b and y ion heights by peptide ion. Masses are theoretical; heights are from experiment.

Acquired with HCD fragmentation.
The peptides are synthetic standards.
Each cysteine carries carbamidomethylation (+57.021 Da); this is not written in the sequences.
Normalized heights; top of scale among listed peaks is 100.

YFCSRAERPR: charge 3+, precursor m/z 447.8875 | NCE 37
[589.796,100] "y9++"
[175.119,61] "y1"
[516.262,59] "y8++"
[272.172,44] "y2"
[436.246,15] "y7++"
[214.640,13] "y3++"
[314.680,9] "y5++"
[628.353,9] "y5"
[311.139,7] "b2"

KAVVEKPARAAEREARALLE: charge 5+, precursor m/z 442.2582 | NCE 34
[518.290,100] "y14+++"
[637.025,23] "y17+++"
[560.988,18] "y15+++"
[604.003,18] "y16+++"
[148.060,12] "y1"
[512.627,8] "b14+++"
[299.208,4] "b3"
[485.939,4] "y13+++"
[398.276,3] "b4"
[469.612,3] "b13+++"
[479.277,3] "y8++"
[768.436,3] "b14++"
[261.145,2] "y2"
[527.319,2] "b5"
[614.836,2] "y11++"
[670.048,2] "y18+++"
[588.339,1] "b16+++"

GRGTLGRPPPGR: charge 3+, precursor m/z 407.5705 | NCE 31
[523.299,100] "y5"
[349.706,91] "b7++"
[504.291,52] "y10++"
[175.119,30] "y1"
[426.246,29] "y4"
[523.796,21] "b11++"
[262.153,20] "y5++"
[485.283,18] "b5"
[542.305,16] "b6"
[398.233,15] "b8++"
[329.193,14] "y3"
[372.199,11] "b4"
[475.780,9] "y9++"
[213.627,7] "y4++"
[214.130,7] "b2"
[368.714,5] "y7++"
[495.286,5] "b10++"
[425.256,4] "y8++"
[232.140,2] "y2"

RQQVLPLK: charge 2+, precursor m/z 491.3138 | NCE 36
[625.378,100] "b5"
[512.294,64] "b4"
[147.113,32] "y1"
[413.226,26] "b3"
[357.250,24] "y3"
[256.651,14] "b4++"
[835.515,13] "b7"
[260.197,11] "y2"
[313.193,6] "b5++"
[285.167,4] "b2"
[722.431,3] "b6"
[470.334,2] "y4"

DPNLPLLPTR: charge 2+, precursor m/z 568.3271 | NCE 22
[696.440,100] "y6"
[440.214,49] "b4"
[327.130,23] "b3"
[373.219,11] "y3"
[510.814,5] "y9++"
[763.435,5] "b7"
[348.724,4] "y6++"
[809.524,4] "y7"
[213.087,3] "b2"
[486.303,3] "y4"
[923.567,3] "y8"
[599.388,2] "y5"
[405.266,1] "y7++"
[650.351,1] "b6"

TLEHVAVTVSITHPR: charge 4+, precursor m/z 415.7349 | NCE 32
[710.394,100] "y6"
[510.278,80] "y4"
[272.172,38] "y2"
[409.231,29] "y3"
[623.362,25] "y5"
[355.701,22] "y6++"
[651.346,21] "b6"
[481.241,19] "b4"
[809.463,18] "y7"
[175.119,13] "y1"
[580.309,13] "b5"
[255.643,12] "y4++"
[312.185,12] "y5++"
[910.510,12] "y8"
[215.139,11] "b2"
[750.414,10] "b7"
[455.759,7] "y8++"
[205.119,6] "y3++"
[405.235,5] "y7++"
[439.586,3] "y12+++"
[290.658,2] "b5++"
[1009.579,2] "y9"
[326.177,1] "b6++"
[658.875,1] "y12++"